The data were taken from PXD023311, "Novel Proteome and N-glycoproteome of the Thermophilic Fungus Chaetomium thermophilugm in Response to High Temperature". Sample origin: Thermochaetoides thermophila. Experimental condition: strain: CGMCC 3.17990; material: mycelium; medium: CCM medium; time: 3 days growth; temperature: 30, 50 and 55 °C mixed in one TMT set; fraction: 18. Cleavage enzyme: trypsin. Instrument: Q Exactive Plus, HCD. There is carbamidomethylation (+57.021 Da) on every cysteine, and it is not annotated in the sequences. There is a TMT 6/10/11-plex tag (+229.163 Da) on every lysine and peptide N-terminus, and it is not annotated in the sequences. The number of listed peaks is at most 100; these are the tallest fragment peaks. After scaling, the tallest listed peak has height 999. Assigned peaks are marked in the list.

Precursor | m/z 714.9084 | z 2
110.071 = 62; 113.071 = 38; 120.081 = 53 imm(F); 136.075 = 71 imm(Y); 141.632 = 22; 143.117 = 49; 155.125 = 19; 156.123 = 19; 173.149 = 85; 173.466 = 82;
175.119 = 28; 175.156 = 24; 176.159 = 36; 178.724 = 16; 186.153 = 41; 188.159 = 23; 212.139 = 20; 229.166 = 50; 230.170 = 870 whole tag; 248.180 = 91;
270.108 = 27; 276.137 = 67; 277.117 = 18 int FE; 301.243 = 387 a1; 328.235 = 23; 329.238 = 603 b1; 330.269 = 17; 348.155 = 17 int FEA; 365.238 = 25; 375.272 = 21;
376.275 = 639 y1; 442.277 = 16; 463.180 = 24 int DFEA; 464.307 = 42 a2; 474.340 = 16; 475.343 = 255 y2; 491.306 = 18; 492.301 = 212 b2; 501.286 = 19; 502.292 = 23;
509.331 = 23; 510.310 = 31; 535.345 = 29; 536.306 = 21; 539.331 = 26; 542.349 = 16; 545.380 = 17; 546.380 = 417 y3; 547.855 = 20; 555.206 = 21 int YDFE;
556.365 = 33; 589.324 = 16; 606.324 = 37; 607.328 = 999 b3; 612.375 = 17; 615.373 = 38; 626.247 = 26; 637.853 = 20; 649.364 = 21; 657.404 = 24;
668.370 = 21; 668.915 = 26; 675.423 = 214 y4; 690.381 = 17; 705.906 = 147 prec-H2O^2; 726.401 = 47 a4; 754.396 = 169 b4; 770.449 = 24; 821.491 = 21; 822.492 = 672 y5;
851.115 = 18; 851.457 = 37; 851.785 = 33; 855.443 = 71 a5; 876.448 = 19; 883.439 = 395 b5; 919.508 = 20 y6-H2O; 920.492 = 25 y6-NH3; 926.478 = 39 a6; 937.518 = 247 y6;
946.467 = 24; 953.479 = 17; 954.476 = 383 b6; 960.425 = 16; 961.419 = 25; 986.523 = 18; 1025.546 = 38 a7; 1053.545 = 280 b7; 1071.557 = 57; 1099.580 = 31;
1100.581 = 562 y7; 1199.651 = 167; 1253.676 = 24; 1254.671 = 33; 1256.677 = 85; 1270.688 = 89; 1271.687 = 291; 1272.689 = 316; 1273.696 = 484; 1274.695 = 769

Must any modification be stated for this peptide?
No modification to report.

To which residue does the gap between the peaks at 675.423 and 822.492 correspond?
It works out to 147.069, which fits phenylalanine (F) (residue mass 147.068).

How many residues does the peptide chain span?
Residues: 8.

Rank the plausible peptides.
VYDFEAVK
How sure: confident

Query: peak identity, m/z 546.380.
Assignment for m/z 546.380: y3, i.e. the last 3 residues (AVK), charge 1+.

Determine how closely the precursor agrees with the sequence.
Compared with the calculated m/z (714.9106), the error amounts to -3.1 ppm.